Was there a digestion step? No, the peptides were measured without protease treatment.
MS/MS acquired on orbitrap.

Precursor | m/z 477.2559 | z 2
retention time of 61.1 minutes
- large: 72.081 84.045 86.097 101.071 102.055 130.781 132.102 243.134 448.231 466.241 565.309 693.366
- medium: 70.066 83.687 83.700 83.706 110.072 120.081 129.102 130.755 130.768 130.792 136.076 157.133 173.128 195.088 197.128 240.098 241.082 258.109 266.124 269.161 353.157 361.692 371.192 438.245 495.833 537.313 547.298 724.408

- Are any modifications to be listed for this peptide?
  No modification to report.

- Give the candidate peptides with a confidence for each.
  * GHASLVQEL: very high, 99%

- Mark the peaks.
  132.102 -> y1 +L | 195.088 -> b2 +GH | 266.124 -> b3 +A | 353.157 -> b4 +S | 466.241 -> b5 +L | 565.309 -> b6 +V | 693.366 -> b7 +Q | 243.134 -> y2-H2O | 371.192 -> y3-H2O | 448.231 -> b5-H2O | 547.298 -> b6-H2O | 438.245 -> a5 | 537.313 -> a6 | 240.098 -> QE-H2O internal | 258.109 -> QE internal | 72.081 -> imm V | 84.045 -> imm E-H2O | 86.097 -> imm L/I | 101.071 -> imm Q | 102.055 -> imm E | 110.072 -> imm H

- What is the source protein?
  Serine dehydratase-like (SDSL, Q96GA7), residues 150 to 158.

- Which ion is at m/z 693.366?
  It is b7 at m/z 693.366: the first 7 residues (GHASLVQ), charge 1+.